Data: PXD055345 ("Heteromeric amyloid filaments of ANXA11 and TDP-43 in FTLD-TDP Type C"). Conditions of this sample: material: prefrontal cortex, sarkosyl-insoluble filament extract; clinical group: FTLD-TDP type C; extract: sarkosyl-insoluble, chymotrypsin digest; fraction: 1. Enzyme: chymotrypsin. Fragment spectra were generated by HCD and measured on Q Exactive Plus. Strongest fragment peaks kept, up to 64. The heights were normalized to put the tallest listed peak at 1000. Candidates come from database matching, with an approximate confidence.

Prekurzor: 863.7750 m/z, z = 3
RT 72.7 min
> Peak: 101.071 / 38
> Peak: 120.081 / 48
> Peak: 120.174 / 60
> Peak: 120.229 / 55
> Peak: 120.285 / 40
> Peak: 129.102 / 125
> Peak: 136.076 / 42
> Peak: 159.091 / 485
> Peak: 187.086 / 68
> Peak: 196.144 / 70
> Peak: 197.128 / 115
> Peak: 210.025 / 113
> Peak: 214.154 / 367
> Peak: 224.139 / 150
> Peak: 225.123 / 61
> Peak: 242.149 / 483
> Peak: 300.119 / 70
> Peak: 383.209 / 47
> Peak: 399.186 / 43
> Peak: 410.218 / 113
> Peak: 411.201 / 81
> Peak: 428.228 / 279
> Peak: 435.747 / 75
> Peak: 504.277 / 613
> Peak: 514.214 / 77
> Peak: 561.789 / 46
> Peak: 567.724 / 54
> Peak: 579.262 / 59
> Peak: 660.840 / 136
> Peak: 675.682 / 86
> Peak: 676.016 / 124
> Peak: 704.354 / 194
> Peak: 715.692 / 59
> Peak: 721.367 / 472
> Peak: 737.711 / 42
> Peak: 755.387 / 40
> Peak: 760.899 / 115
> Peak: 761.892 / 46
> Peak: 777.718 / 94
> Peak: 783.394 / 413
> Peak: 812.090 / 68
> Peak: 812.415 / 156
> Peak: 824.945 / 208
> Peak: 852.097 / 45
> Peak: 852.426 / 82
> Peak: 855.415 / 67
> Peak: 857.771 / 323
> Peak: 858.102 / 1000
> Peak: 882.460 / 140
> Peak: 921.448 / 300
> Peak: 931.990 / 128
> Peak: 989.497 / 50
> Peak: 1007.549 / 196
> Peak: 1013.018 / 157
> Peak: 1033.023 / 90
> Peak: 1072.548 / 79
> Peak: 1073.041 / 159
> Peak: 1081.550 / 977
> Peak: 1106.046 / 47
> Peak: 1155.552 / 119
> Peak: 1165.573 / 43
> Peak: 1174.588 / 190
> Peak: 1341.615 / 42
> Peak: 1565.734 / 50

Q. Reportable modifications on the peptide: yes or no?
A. No modification to report.

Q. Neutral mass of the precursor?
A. It is 2588.303 Da, since (m/z − 1.00728) × 3 gives that value.

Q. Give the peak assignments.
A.
1007.549 y9
504.277 y9^2
561.789 y10^2 +D
660.840 y12^2 +PT
704.354 y13^2 +S
760.899 y14^2 +L
824.945 y15^2 +K
882.460 y16^2 +D
931.990 y17^2 +V
989.497 y18^2 +D
1033.023 y19^2 +S
1081.550 y20^2 +P
721.367 y20^3
1174.588 y21^2 +W
783.394 y21^3
242.149 b2 +QL
428.228 b3 +W
1072.548 y20-H2O^2
1073.041 y20-NH3^2
224.139 b2-H2O
225.123 b2-NH3
410.218 b3-H2O
411.201 b3-NH3
1565.734 b14-NH3
101.071 a1
214.154 a2
857.771 p-H2O^3
858.102 p-NH3^3
300.119 int. PSD
399.186 int. PSDV
514.214 int. PSDVD
159.091 imm W

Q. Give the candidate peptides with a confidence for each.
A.
#1 QLWPSDVDKLSPTDNLPRGSRAH 0.99